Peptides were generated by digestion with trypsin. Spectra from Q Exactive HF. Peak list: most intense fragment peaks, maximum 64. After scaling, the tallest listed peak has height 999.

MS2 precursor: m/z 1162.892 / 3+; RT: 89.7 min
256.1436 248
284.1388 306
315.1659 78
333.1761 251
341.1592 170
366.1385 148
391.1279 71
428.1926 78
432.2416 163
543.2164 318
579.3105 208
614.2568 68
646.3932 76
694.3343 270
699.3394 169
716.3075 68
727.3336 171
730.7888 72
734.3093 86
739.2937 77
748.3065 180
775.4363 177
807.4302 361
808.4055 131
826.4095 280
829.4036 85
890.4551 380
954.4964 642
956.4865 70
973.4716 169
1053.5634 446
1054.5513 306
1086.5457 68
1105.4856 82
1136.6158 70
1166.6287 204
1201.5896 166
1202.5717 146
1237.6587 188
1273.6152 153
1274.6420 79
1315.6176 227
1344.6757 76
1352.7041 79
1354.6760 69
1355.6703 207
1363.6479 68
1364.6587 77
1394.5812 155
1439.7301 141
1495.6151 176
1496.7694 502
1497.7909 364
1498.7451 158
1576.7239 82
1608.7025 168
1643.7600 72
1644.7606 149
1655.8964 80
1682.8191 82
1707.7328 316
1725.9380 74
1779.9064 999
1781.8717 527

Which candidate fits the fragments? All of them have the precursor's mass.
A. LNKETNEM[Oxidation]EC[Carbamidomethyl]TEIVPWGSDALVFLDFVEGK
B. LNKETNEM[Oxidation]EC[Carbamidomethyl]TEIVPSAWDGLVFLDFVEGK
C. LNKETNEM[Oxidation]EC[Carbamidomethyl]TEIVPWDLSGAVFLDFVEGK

A, LNKETNEM[Oxidation]EC[Carbamidomethyl]TEIVPWGSDALVFLDFVEGK. Count the b and y ions that match: 21 for A, 17 for B and 17 for C.

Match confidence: 0.99
Matched peaks: 256.1436 is int(PW-CO), 284.1388 is int(PW), 315.1659 is y3-H2O, 333.1761 is y3, 341.1592 is int(PWG), 391.1279 is int(NEM[Oxidation]), 428.1926 is int(PWGS), 432.2416 is y4, 543.2164 is int(PWGSD), 579.3105 is y5, 614.2568 is int(PWGSDA), 694.3343 is y6, 739.2937 is b12-H2O++, 748.3065 is b12++, 807.4302 is y7, 829.4036 is b7, 890.4551 is y16++, 954.4964 is y8, 1053.5634 is y9, 1105.4856 is b9, 1166.6287 is y10, 1237.6587 is y11, 1352.7041 is y12, 1439.7301 is y13, 1495.6151 is b12, 1496.7694 is y14, 1608.7025 is b13, 1643.7600 is b14-CH4SO, 1682.8191 is y15, 1707.7328 is b14, 1779.9064 is y16